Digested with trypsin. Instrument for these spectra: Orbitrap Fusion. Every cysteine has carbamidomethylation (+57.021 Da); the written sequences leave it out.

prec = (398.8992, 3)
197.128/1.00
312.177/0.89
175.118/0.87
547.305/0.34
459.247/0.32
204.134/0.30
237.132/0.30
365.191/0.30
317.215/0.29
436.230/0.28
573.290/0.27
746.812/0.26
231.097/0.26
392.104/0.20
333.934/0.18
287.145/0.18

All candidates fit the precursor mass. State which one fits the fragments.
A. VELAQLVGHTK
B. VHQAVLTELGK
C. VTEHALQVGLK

The answer is B. Matched fragment ions of the b and y series: 0 for A, 6 for B and 1 for C.

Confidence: 99%
Interpreted peaks: 204.13 (y2); 237.13 (b2); 317.22 (y3); 365.19 (b3); 436.23 (b4); 547.31 (y5)